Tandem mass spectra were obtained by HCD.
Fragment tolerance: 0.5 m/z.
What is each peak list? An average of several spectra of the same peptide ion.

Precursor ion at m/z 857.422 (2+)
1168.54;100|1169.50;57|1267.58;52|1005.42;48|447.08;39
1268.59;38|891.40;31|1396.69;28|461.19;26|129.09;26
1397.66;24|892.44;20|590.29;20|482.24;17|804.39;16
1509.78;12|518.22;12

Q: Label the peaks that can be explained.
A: 129.09 y1-H2O | 447.08 b4 | 461.19 y4 | 518.22 a5 | 590.29 y5 | 804.39 y7 | 891.40 y8 | 892.44 y8 isotope | 1005.42 y9 | 1168.54 y10 | 1169.50 y10 isotope | 1267.58 y11 | 1268.59 y11 isotope | 1396.69 y12 | 1397.66 y12 isotope | 1509.78 y13

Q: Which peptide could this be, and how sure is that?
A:
  GM[Oxidation]LEVYNSLTEEGKK, 99%

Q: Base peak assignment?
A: At m/z 1168.54 the ion is y10, which denotes the last 10 residues (YNSLTEEGKK), charge 1+.

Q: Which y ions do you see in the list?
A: y4, y5, y7, y8, y9, y10, y11, y12 and y13.

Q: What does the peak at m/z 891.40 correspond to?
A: You are looking at y8 at m/z 891.40, which corresponds to the last 8 residues (SLTEEGKK), charge 1+.